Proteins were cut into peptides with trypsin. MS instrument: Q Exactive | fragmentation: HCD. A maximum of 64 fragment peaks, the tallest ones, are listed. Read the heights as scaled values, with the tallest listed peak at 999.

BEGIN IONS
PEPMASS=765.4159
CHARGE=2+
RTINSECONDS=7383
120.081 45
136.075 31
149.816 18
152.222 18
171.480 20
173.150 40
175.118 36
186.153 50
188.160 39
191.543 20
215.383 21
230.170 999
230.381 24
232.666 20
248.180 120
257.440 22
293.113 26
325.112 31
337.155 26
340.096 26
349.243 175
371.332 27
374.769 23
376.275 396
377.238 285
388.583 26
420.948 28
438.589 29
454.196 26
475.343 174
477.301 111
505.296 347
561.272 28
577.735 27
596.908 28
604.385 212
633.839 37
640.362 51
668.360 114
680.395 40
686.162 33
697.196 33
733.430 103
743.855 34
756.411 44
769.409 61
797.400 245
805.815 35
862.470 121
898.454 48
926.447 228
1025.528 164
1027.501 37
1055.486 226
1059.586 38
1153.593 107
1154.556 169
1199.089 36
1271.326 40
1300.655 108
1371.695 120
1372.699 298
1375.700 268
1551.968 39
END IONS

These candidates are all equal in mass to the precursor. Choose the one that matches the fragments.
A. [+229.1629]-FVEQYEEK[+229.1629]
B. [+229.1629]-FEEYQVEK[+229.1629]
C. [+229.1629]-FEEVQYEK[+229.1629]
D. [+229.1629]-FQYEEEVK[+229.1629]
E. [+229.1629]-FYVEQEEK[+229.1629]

D ([+229.1629]-FQYEEEVK[+229.1629]). b and y ions matched in the spectrum: 5 for A, 7 for B, 5 for C, 14 for D and 5 for E.

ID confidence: 0.99
Peak labels: 120.081: immonium F | 136.075: immonium Y | 230.170: cleaved tag | 293.113: int YE | 349.243: a1 | 376.275: y1 | 377.238: b1 | 475.343: y2 | 477.301: a2 | 505.296: b2 | 604.385: y3 | 640.362: a3 | 668.360: b3 | 733.430: y4 | 756.411: precursor-H2O++ | 769.409: a4 | 797.400: b4 | 862.470: y5 | 898.454: a5 | 926.447: b5 | 1025.528: y6 | 1055.486: b6 | 1153.593: y7 | 1154.556: b7